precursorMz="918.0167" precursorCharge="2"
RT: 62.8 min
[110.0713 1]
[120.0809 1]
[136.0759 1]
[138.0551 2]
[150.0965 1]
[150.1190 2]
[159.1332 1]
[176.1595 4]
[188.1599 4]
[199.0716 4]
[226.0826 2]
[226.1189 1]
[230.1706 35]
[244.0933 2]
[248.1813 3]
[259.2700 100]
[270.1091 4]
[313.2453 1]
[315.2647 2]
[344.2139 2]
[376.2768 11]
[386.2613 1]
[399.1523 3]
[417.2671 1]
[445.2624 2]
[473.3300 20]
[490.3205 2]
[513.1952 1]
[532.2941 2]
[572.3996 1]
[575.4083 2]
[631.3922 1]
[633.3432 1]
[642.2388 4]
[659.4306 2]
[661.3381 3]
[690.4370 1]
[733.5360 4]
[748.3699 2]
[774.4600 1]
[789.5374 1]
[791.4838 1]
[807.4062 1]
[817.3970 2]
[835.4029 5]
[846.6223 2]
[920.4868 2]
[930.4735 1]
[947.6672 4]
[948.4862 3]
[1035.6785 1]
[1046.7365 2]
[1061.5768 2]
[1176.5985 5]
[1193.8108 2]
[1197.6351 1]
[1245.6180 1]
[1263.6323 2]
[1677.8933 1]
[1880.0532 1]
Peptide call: [TMT6plex]-NTSESSLLDSVPK[TMT6plex]
Estimated probability: 90%
Alternative assignments: nothing close
Mods: a TMT 6/10/11-plex tag on the N-terminus and a TMT 6/10/11-plex tag on K13
Formula: C73[13C]8H137N17[15N]2O28
Theoretical neutral mass: 1834.0090 Da
Cleavages seen: 12 of 12
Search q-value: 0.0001
Protein match: Uncharacterized protein YabN (yabN, P37556)
Taxon: Bacillus subtilis
Neutral mass: 1834.019 Da
Fragment ions: 230.1706 (intact tag), 344.2139 (b1), 376.2768 (y1), 417.2671 (a2), 445.2624 (b2), 473.3300 (y2), 532.2941 (b3), 572.3996 (y3), 633.3432 (a4), 659.4306 (y4), 661.3381 (b4), 748.3699 (b5), 774.4600 (y5), 807.4062 (a6), 817.3970 (b6-H2O), 835.4029 (b6), 920.4868 (a7), 930.4735 (b7-H2O), 948.4862 (b7), 1061.5768 (b8), 1176.5985 (b9), 1245.6180 (b10-H2O), 1263.6323 (b10)

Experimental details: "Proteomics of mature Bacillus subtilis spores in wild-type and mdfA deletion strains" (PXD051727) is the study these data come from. This one is from Bacillus subtilis PY79. The sample: strain: PY79; material: mature spores; extract: high pH reversed-phase peptide fraction; fraction: 3. The peptides result from digestion with trypsin. Acquired on Orbitrap Fusion.